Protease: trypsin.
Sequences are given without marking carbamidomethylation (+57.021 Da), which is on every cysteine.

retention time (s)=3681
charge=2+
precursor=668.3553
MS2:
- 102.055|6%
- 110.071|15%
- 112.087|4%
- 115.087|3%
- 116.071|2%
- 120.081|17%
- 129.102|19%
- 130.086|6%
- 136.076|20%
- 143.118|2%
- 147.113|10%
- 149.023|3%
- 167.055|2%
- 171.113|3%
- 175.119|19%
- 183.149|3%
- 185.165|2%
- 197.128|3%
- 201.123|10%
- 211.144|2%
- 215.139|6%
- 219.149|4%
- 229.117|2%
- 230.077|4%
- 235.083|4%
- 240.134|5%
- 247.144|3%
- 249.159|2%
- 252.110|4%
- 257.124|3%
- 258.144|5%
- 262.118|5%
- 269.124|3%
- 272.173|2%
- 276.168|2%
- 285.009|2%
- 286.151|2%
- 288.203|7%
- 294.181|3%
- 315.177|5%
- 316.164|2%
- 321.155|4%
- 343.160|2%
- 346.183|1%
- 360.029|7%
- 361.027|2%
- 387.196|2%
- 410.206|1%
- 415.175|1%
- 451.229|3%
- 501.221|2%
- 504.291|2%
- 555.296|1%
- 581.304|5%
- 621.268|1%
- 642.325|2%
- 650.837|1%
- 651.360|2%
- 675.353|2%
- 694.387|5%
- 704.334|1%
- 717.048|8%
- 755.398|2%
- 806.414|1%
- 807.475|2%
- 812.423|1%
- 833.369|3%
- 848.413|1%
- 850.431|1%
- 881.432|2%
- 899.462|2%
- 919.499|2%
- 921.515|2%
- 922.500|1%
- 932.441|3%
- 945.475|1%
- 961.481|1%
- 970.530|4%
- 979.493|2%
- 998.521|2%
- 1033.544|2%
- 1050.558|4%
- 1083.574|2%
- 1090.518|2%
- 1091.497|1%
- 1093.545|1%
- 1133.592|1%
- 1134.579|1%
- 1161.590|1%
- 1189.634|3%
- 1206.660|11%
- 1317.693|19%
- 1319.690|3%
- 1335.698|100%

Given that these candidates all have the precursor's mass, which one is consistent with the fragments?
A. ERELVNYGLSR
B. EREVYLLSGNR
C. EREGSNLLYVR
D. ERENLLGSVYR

D

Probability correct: 99%
Marked peaks:
- a1, 102.055
- imm. R-NH3, 112.087
- imm. Y, 136.076
- y1, 175.119
- internal LGS-H2O, 240.134
- internal LGS, 258.144
- b2-NH3, 269.124
- b2, 286.151
- y2-NH3, 321.155
- a3, 387.196
- y5, 581.304
- b5, 642.325
- y6, 694.387
- b6, 755.398
- y7, 807.475
- b7, 812.423
- b8, 899.462
- y8, 921.515
- a9, 970.530
- b9, 998.521
- y9, 1050.558
- a10, 1133.592
- b10, 1161.590
- y10-NH3, 1189.634
- y10, 1206.660
- parent, 1335.698